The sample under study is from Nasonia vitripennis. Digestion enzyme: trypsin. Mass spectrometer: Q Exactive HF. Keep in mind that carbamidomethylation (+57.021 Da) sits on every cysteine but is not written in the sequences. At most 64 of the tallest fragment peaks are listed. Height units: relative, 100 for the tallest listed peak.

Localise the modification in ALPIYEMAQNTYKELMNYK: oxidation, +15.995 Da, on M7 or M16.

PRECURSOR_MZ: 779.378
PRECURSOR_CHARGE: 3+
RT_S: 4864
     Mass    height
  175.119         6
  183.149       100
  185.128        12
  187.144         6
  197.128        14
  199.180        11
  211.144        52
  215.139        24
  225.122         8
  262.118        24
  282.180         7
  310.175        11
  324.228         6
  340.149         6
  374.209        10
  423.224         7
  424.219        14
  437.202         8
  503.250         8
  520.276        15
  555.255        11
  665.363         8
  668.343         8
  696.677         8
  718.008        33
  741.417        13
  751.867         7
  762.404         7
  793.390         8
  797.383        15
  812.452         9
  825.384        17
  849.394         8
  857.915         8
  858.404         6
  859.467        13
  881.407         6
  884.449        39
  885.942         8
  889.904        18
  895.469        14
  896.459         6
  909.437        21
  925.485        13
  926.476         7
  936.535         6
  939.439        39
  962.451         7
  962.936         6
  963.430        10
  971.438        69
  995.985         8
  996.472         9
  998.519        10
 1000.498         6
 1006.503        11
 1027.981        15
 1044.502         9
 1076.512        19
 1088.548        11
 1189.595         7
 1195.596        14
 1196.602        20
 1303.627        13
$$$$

Compatible with y6 at 797.383, y7 at 925.485 and y10 at 1303.627: M7. Not compatible: M16. The site is M7, that is, ALPIYEM[+15.9949]AQNTYKELMNYK.

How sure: probable, 90%
Peak identities: b2 (185.128), b3 (282.180), y2 (310.175), int LPI (324.228), int PIY (374.209), y3 (424.219), int PIYE (503.250), y4 (555.255), y5 (668.343), y17+++ (718.008), y12++ (751.867), y13-CH4SO++ (793.390), y6 (797.383), y13++ (825.384), y14++ (889.904), y7 (925.485), y15-CH4SO++ (939.439), y15++ (971.438), y16-CH4SO++ (995.985), y16++ (1027.981), y17-CH4SO++ (1044.502), y17++ (1076.512), y8 (1088.548), y9 (1189.595), y10 (1303.627)